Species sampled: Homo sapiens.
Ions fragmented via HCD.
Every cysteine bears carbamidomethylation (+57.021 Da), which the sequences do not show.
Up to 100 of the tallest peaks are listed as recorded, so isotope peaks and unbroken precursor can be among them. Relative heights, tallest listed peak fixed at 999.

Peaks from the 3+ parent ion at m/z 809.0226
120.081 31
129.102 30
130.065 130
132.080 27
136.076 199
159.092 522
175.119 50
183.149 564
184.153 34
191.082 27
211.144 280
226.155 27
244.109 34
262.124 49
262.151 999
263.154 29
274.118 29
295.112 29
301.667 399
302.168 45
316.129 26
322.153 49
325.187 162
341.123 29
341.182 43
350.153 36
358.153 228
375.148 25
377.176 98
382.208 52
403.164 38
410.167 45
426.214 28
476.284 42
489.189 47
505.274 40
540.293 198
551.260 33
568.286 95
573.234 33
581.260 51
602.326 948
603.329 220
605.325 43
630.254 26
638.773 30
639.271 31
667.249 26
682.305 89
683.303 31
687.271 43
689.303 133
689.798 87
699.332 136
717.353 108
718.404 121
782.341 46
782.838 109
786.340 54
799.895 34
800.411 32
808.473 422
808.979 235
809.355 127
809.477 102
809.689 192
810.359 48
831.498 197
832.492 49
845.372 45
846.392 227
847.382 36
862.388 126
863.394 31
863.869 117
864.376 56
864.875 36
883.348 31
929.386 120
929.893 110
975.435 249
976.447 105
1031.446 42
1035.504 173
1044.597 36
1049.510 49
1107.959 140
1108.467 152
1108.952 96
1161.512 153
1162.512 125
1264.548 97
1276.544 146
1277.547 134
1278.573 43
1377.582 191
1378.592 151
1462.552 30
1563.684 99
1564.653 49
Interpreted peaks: 175.119 -> y1, 262.151 -> y2, 377.176 -> y3, 505.274 -> y4, 602.326 -> y5, 301.667 -> y5 2+, 717.353 -> y6, 846.392 -> y7, 975.435 -> y8, 1161.512 -> y9, 581.260 -> y9 2+, 1276.544 -> y10, 638.773 -> y10 2+, 1377.582 -> y11, 689.303 -> y11 2+, 1563.684 -> y12, 782.341 -> y12 2+, 863.869 -> y13 2+, 929.386 -> y14 2+, 1107.959 -> y17 2+, 211.144 -> b2, 325.187 -> b3, 382.208 -> b4, 568.286 -> b5, 699.332 -> b6, 862.388 -> b7, 1264.548 -> b10, 630.254 -> y10-NH3 2+, 551.260 -> b5-NH3, 682.305 -> b6-NH3, 845.372 -> b7-NH3, 1031.446 -> b8-NH3, 183.149 -> a2, 540.293 -> a5, 226.155 -> int. PK, 244.109 -> int. GW, 295.112 -> int. MY, 316.129 -> int. WE, 341.182 -> int. DPK, 358.153 -> int. NGW, 375.148 -> int. GWM, 489.189 -> int. NGWM, 136.076 -> immonium Y, 159.092 -> immonium W, 184.153 -> a2 isotope, 263.154 -> y2 isotope, 302.168 -> y5 2+ isotope, 603.329 -> y5 isotope, 639.271 -> y10 2+ isotope, 683.303 -> b6-NH3 isotope, 863.394 -> b7 isotope, 864.376 -> y13 2+ isotope, 864.875 -> y13 2+ 2nd isotope, 929.893 -> y14 2+ isotope, 1108.467 -> y17 2+ isotope, 1162.512 -> y9 isotope, 1277.547 -> y10 isotope, 1378.592 -> y11 isotope
Top hit: PLNGWMYWTDWEEDPKDSR, probability 99%
Mods: none
Formula: C110H149N27O34S
Calculated monoisotopic mass: 2424.0481 Da
Intensity explained: 73%
Backbone bonds with an ion: 17 of 18
Precursor neutral mass: 2424.046 Da